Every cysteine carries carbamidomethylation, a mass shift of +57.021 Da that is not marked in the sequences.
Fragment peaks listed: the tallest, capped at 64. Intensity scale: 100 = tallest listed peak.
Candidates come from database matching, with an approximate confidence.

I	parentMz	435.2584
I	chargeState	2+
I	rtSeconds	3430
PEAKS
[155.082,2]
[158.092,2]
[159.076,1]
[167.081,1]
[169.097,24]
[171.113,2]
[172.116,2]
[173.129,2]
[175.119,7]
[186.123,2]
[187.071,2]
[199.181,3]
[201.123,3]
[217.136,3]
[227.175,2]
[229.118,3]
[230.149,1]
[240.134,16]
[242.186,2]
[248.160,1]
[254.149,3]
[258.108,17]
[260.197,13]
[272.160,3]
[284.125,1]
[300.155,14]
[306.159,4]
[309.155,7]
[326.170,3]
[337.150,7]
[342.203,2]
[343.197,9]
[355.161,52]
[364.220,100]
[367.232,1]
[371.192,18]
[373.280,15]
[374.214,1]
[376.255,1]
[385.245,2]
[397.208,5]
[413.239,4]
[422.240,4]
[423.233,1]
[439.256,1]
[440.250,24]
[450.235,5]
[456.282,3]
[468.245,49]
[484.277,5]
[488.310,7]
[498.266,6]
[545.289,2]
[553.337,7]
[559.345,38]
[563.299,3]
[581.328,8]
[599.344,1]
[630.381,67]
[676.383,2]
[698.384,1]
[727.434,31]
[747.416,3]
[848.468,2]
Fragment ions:
260.197: y2 +IK
373.280: y3 +L
488.310: y4 +D
559.345: y5 +A
630.381: y6 +A
727.434: y7 +P
364.220: y7²⁺
240.134: b3 +AAP
242.186: y2-H2O
159.076: int AD-CO
169.097: int AP
187.071: int AD
199.181: int LI-CO
201.123: int DL-CO
227.175: int LI
229.118: int DL
258.108: int AAD
300.155: int ADL
342.203: int DLI
355.161: int PAAD
371.192: int AADL
413.239: int ADLI
468.245: int PAADL
581.328: int PAADLI
Sequence: AAPAADLIK (99%)
Modified residues: none | Theoretical neutral mass: 868.5018 Da | Bonds covered: 6 of 8 | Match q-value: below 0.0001 | Protein match: Thioredoxin (SPO3423, Q5LMY9) | Organism: Ruegeria pomeroyi | Residues whose order the peaks leave open: I8-K9

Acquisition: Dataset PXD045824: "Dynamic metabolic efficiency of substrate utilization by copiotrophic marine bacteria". Species in the dataset: Alteromonas macleodii and Ruegeria pomeroyi DSS-3. Experimental condition: strain: DSS-3; material: cells; medium: acetate. Proteolysis was carried out with trypsin. For these measurements the instrument was Orbitrap Fusion.